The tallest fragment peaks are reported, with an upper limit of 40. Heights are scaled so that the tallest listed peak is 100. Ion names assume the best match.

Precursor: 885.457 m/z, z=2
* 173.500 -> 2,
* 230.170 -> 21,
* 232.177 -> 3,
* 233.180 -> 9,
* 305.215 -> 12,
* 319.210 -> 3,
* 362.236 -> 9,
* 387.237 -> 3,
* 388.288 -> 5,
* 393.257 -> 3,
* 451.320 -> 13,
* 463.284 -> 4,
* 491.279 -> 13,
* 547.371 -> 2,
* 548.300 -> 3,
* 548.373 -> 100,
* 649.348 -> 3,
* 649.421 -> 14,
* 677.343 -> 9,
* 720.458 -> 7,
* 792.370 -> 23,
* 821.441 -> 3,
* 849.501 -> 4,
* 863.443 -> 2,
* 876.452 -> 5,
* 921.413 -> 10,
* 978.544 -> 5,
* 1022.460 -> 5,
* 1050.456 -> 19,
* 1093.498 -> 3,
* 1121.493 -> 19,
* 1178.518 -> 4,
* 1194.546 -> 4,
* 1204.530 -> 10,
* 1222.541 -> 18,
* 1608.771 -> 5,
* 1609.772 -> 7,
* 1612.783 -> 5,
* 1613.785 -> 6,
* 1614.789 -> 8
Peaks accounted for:
- 451.320: y(1) +K(+304.21)
- 548.373: y(2) +P
- 649.421: y(3) +T
- 720.458: y(4) +A
- 849.501: y(5) +E
- 978.544: y(6) +E
- 362.236: b(1) +(+304.21)-G
- 491.279: b(2) +E
- 548.300: b(3) +G
- 677.343: b(4) +E
- 792.370: b(5) +D
- 921.413: b(6) +E
- 1050.456: b(7) +E
- 1121.493: b(8) +A
- 1222.541: b(9) +T
- 1204.530: b(9)-H2O
- 463.284: a(2)
- 649.348: a(4)
- 1022.460: a(7)
- 1093.498: a(8)
- 1194.546: a(9)
- 876.452: precursor-H2O++
- 305.215: intact tag
Ranking:
- (+304.21)-GEGEDEEATPK(+304.21) 0.99
Elemental formula: C62[13C]14H122N14[15N]4O29; Monoisotopic mass: 1768.8976 Da; Explained intensity: 77%; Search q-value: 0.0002; Stretches of unproven order: none

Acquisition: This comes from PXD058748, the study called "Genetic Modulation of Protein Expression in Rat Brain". Sample source (organism): Rattus norvegicus. The protein sample was treated with trypsin for digestion. Fragmentation was carried out by HCD, with Orbitrap Fusion as the instrument.